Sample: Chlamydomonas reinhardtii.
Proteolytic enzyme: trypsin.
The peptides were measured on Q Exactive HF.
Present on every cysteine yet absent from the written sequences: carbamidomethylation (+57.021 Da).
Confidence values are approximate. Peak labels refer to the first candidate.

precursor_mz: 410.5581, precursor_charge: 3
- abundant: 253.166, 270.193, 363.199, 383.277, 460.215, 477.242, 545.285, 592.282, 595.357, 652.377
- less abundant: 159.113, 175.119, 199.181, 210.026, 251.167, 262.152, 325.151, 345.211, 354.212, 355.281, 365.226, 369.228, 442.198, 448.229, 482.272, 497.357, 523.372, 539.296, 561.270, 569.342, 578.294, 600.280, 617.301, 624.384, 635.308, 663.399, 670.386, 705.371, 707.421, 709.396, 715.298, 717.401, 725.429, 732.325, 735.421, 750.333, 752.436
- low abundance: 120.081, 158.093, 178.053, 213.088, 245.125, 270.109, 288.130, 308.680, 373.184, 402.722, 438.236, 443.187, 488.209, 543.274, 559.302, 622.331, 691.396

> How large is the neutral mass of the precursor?
1228.652 Da, calculated as (m/z − 1.00728) × 3.

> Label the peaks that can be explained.
175.119 is y1, 262.152 is y2, 363.199 is y3, 477.242 is y4, 578.294 is y5, 635.308 is y6, 750.333 is y7, 270.193 is b2, 383.277 is b3, 595.357 is b5, 652.377 is b6, 158.093 is y1-NH3, 245.125 is y2-NH3, 460.215 is y4-NH3, 617.301 is y6-H2O, 732.325 is y7-H2O, 253.166 is b2-NH3, 735.421 is b7-H2O, 355.281 is a3, 624.384 is a6, 213.088 is internal PD, 270.109 is internal PDG, 482.272 is internal RLPD

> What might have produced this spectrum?
LRLPDGTNTSR
How sure: 99%